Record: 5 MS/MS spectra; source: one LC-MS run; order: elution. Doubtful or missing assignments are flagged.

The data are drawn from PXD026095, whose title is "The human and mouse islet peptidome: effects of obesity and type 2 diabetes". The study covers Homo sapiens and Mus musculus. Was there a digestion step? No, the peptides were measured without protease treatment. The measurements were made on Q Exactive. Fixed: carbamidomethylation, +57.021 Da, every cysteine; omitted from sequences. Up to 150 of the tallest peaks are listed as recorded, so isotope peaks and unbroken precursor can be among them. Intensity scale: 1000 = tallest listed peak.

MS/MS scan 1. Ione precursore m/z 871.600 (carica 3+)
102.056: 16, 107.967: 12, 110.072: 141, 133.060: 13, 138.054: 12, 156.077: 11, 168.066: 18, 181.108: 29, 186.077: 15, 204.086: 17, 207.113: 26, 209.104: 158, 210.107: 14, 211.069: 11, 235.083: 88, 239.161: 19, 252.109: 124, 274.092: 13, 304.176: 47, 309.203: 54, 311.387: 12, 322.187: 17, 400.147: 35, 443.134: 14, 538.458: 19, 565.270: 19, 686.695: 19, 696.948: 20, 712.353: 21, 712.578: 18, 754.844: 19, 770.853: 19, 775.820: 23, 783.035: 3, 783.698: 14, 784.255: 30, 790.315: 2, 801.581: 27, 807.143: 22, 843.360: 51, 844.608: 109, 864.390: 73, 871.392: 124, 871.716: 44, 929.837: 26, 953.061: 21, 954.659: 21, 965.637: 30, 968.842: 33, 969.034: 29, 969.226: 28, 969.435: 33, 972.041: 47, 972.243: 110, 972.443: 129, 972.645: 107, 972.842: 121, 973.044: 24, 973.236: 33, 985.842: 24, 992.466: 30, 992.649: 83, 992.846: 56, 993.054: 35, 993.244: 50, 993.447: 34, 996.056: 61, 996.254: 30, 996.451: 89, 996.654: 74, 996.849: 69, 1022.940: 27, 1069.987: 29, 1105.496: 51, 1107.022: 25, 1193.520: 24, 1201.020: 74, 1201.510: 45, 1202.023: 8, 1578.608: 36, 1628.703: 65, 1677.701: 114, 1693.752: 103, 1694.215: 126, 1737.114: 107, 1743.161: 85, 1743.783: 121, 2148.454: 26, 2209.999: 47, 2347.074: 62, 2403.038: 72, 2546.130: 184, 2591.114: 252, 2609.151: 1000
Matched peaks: -
Possible peptides: unknown
Measured neutral mass: 2611.778 Da

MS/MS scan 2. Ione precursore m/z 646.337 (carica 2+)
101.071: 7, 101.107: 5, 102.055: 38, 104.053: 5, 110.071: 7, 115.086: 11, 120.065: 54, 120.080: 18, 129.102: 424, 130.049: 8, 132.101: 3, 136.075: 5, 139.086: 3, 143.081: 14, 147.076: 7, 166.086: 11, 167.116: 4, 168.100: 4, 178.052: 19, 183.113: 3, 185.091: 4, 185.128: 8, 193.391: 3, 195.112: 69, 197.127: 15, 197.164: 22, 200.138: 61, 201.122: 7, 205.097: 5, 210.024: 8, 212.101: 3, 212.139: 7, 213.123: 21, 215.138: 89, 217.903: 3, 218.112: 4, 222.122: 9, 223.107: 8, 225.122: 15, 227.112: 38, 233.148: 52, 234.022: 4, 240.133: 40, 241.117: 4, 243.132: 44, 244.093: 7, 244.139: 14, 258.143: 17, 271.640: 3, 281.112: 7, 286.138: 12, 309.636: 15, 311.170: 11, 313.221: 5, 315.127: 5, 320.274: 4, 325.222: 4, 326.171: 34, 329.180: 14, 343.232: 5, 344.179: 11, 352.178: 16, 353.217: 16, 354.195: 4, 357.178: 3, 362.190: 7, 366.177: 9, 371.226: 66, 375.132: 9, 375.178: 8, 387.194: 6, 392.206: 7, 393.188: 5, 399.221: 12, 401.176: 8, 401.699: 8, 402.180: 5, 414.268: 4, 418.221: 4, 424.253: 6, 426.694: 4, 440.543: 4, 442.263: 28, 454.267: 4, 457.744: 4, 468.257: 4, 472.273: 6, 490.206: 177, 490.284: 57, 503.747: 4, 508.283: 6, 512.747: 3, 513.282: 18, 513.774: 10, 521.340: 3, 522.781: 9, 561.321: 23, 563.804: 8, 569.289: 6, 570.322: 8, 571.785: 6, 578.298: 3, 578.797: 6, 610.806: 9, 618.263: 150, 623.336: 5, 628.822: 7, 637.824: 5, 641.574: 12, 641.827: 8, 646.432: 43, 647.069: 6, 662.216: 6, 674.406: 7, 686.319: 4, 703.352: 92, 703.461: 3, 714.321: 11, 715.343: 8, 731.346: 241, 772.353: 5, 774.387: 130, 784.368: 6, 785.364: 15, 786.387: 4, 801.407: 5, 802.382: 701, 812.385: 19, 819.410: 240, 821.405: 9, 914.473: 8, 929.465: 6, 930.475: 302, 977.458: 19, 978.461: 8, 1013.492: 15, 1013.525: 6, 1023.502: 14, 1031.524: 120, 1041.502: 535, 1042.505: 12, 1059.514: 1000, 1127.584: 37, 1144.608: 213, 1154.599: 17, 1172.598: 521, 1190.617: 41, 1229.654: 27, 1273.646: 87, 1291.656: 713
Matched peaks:
y_1 +T	120.065
y_2 +L	233.148
y_3 +E	362.190
y_4 +K	490.284
y_5 +A	561.321
y_6 +L	674.406
b_2 +SR	244.139
b_3 +M	375.178
b_4 +D	490.206
b_5 +Q	618.263
b_5++	309.636
b_6 +L	731.346
b_6++	366.177
b_7 +A	802.382
b_7++	401.699
b_8 +K	930.475
b_9 +E	1059.514
b_10 +L	1172.598
y_1-H2O	102.055
y_2-H2O	215.138
y_3-H2O	344.179
y_4-H2O	472.273
b_2-NH3	227.112
b_6-NH3	714.321
b_7-H2O	784.368
b_7-NH3	785.364
b_9-H2O	1041.502
b_10-H2O	1154.599
a_6	703.352
a_7	774.387
a_9	1031.524
a_10	1144.608
prec-NH3++	637.824
prec	1291.656
int(LA)	185.128
int(AK)	200.138
int(EL-H2O)	225.122
int(KE-H2O)	240.133
int(EL)	243.132
int(DQ)	244.093
int(KE)	258.143
int(AKE-H2O)	311.170
int(LAK)	313.221
int(AKE)	329.180
int(KEL-H2O)	353.217
int(KEL)	371.226
int(MDQ)	375.132
int(LAKE)	442.263
immonium Q	101.071
immonium K	101.107
immonium M	104.053
b_9-H2O 13C	1042.505
Possible peptides:
#1 SRMDQLAKELT [98%]
Modifications: none | Elemental formula: C53H94N16O19S | Monoisotopic mass: 1290.6602 Da | Matched intensity: 78% | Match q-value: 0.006 | Protein match: Chromogranin-A (Chga, P26339) | Residues: 359-369 | Measured neutral mass: 1290.659 Da | Order taken from the database: S1-R2

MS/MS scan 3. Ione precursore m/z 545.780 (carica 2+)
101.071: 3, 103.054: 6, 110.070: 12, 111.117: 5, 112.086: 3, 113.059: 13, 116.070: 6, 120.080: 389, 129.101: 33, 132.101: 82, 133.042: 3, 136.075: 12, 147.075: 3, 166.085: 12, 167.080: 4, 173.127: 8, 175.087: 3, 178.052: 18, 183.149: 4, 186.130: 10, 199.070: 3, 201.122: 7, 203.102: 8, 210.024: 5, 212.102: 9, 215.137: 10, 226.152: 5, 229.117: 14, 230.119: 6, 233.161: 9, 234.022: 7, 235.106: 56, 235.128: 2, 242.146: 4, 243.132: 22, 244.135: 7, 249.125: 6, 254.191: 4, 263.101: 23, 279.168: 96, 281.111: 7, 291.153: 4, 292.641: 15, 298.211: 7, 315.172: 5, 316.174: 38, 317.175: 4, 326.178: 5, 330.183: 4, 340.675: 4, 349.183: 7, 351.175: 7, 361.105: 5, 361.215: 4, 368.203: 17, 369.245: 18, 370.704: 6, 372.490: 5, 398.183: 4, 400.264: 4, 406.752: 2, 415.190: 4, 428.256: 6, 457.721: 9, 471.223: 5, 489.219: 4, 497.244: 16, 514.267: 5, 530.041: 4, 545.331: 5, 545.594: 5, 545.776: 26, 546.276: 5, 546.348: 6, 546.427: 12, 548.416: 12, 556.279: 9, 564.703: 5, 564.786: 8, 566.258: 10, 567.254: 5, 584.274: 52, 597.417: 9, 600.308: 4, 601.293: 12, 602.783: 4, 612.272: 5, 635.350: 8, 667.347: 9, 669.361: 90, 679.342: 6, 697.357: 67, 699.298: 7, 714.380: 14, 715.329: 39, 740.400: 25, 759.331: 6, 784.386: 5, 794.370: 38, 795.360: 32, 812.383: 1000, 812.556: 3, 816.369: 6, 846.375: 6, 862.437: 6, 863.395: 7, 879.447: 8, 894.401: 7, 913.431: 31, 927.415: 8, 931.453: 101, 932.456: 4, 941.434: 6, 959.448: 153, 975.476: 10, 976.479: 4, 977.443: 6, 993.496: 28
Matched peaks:
y_1 +L	132.101
y_2 +F	279.168
y_7	879.447
y_8 +N	993.496
b_2 +PN	212.102
b_3 +R	368.203
b_4 +E	497.244
b_4++	249.125
b_5 +S	584.274
b_5++	292.641
b_6 +L	697.357
b_6++	349.183
b_7 +D	812.383
b_8 +F	959.448
y_8-H2O	975.476
b_3-NH3	351.175
b_5-H2O	566.258
b_5-NH3	567.254
b_6-H2O	679.342
b_7-H2O	794.370
b_7-NH3	795.360
b_7-NH3++	398.183
b_8-H2O	941.434
b_8-H2O++	471.223
a_5	556.279
a_6	669.361
a_7	784.386
a_8	931.453
prec++	545.776
int(SL-CO)	173.127
int(SL)	201.122
int(LD)	229.117
int(DF-CO)	235.106
int(DF)	263.101
immonium R-NH3	112.086
immonium F	120.080
prec++ 13C	546.276
a_8 13C	932.456
y_8-H2O 13C	976.479
Possible peptides:
#1 PNRESLDFL [98%]
Modifications: none | Elemental formula: C48H75N13O16 | Monoisotopic mass: 1089.5455 Da | Matched intensity: 79% | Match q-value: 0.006 | Protein match: Islet amyloid polypeptide (Iapp, P12968) | Residues: 83-91 | Measured neutral mass: 1089.545 Da | Order taken from the database: none

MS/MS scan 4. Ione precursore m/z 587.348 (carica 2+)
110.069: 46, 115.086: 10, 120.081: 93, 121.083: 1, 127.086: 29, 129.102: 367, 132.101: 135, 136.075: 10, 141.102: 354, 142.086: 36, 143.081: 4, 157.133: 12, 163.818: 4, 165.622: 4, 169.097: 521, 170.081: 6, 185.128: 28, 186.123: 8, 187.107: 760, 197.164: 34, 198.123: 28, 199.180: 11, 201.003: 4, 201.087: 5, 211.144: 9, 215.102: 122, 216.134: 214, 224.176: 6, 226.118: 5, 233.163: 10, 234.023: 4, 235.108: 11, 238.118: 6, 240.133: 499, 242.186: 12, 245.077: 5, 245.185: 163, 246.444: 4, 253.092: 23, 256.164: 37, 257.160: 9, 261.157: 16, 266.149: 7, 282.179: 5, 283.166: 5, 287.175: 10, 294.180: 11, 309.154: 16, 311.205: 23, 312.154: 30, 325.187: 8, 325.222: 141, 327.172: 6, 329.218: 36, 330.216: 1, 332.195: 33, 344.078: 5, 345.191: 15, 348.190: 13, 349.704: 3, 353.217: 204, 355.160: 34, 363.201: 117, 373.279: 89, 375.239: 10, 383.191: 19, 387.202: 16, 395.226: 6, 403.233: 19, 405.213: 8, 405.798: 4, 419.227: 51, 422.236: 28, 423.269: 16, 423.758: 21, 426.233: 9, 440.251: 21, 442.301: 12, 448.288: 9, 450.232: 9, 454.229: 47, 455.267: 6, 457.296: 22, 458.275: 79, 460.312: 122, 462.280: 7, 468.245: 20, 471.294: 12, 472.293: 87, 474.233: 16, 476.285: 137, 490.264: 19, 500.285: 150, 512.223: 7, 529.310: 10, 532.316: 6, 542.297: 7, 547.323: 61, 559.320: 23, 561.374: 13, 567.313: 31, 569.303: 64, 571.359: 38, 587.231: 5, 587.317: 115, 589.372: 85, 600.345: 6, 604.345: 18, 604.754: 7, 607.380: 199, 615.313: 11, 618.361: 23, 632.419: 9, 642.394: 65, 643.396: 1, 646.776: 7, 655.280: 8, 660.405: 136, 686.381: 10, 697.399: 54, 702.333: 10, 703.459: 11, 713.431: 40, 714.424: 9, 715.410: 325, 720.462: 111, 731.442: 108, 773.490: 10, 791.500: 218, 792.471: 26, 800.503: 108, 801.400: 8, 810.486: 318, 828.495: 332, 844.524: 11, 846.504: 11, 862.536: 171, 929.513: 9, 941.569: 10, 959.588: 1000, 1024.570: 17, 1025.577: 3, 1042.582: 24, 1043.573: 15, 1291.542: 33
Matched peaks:
y_1 +L	132.101
y_2 +L	245.185
y_3 +K	373.279
y_4 +S	460.312
y_5 +F	607.380
y_6 +L	720.462
y_7 +A	791.500
y_8 +A	862.536
y_9 +P	959.588
b_2 +DV	215.102
b_3 +P	312.154
b_4 +A	383.191
b_5 +A	454.229
b_6 +L	567.313
b_9 +FSK	929.513
b_10 +L	1042.582
y_4-H2O	442.301
y_5-H2O	589.372
y_7-H2O	773.490
y_8-H2O	844.524
y_9-H2O++	471.294
b_10-H2O	1024.570
a_2	187.107
a_5	426.233
int(PAA)	240.133
int(AAL)	256.164
int(SKL-H2O)	311.205
int(SKL)	329.218
int(ALF)	332.195
int(FSK-H2O)	345.191
int(LFS)	348.190
int(PAAL)	353.217
int(FSK)	363.201
int(AALF)	403.233
int(ALFS)	419.227
int(LFSK)	476.285
int(PAALF)	500.285
int(PAALFS)	587.317
immonium F	120.081
immonium F 13C	121.083
b_10-H2O 13C	1025.577
Possible peptides:
#1 DVPAALFSKLL [99%]
Modifications: none | Elemental formula: C56H92N12O15 | Monoisotopic mass: 1172.6805 Da | Matched intensity: 53% | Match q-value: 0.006 | Protein match: Peptide YY (Pyy, Q9EPS2) | Residues: 68-78 | Measured neutral mass: 1172.681 Da | Order taken from the database: D1-V2

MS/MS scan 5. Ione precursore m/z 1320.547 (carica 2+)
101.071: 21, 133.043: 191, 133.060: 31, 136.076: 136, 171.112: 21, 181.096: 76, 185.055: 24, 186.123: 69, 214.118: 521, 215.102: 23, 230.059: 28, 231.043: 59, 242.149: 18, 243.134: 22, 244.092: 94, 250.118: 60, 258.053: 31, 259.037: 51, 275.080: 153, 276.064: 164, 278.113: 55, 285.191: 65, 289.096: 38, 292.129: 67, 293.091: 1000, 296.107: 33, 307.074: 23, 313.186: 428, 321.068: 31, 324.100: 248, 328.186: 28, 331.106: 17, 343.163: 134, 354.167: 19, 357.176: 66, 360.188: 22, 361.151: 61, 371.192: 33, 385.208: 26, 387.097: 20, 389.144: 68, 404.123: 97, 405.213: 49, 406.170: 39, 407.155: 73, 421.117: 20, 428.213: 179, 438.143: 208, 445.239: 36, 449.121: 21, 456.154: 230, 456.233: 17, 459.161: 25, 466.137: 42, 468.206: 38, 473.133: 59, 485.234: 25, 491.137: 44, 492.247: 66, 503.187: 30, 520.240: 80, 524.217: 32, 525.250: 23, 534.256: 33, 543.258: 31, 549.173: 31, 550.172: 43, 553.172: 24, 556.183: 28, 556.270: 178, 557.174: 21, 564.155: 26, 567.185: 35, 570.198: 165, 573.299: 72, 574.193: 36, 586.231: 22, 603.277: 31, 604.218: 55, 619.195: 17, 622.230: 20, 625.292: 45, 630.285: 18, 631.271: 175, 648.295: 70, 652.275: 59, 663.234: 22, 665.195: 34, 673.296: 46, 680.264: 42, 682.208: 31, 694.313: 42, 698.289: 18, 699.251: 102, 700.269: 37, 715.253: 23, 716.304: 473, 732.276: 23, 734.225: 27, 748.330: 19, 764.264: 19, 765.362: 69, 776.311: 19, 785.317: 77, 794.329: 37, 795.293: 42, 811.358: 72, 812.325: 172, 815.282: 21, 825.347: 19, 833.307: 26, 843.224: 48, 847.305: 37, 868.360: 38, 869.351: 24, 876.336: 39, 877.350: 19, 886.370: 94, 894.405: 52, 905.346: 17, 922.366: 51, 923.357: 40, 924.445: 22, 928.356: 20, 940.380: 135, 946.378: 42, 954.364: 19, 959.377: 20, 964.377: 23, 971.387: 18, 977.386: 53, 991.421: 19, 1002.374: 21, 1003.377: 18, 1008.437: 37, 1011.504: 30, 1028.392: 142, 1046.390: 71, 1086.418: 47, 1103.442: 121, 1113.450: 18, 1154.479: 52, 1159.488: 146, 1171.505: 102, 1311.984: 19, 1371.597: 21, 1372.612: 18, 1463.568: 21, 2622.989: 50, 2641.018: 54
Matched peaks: -
Possible peptides: no peptide assigned
Measured neutral mass: 2639.079 Da